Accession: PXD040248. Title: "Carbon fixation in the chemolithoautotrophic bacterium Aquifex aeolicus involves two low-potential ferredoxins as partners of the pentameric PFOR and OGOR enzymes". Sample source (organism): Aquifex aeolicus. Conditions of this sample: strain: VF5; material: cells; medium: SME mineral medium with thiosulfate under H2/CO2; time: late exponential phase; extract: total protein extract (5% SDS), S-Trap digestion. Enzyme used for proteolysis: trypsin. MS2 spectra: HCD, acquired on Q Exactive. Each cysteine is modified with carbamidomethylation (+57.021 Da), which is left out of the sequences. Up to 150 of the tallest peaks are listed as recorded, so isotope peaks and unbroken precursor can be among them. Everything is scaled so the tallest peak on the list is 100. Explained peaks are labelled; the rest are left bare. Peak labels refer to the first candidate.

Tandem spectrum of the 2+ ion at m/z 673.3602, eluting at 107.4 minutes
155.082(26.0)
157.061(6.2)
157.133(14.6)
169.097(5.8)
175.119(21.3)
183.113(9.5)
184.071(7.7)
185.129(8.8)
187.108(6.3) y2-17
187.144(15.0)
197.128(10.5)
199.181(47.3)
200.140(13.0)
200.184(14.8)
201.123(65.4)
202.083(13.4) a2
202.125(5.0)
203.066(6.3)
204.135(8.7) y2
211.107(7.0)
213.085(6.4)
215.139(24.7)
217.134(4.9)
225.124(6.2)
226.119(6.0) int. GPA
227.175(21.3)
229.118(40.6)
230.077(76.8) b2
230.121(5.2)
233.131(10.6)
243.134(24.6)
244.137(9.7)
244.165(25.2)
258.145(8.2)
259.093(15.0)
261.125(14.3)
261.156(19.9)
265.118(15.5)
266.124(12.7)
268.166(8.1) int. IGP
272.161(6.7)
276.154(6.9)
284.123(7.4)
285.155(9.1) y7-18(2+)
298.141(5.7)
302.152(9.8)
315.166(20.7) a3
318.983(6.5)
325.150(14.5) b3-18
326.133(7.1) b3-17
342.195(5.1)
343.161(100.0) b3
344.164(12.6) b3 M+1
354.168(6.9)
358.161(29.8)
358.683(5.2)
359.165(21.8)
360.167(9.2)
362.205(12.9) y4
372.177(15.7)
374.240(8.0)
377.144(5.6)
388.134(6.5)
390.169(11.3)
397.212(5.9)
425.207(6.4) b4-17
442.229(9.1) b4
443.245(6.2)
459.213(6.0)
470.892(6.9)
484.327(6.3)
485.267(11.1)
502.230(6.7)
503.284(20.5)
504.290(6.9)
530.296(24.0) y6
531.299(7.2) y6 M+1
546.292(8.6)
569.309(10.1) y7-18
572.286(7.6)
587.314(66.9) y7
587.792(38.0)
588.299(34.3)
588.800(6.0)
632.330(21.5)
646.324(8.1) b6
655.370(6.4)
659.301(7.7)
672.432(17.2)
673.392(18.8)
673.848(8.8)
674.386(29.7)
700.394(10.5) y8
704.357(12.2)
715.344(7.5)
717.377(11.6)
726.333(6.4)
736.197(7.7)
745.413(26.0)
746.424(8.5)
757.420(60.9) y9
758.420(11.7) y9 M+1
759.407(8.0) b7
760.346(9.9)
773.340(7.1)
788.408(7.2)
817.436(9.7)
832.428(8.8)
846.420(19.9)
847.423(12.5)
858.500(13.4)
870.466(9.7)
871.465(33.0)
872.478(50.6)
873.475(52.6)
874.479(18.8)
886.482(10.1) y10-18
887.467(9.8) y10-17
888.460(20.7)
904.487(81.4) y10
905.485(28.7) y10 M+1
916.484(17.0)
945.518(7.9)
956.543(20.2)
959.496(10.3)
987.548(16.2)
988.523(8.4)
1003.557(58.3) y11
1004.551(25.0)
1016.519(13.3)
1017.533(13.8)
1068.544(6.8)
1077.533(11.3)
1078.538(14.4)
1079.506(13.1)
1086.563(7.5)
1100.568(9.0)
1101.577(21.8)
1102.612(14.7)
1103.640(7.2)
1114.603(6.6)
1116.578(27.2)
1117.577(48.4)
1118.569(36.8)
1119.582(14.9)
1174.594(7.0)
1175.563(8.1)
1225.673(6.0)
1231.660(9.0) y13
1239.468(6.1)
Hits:
1. NDIVFGIGPAGTGK	99%
PTMs: none; Molecular formula: C60H96N16O19; Calculated monoisotopic mass: 1344.7038 Da; Mass error: +1.5 ppm; Share of listed intensity explained: 29%; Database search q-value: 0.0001; Protein match: PhoH-like protein (phoH, O67366); Residues: 139-152; Order not fixed by the main ion series: P9-A10, G11-T12, G13-K14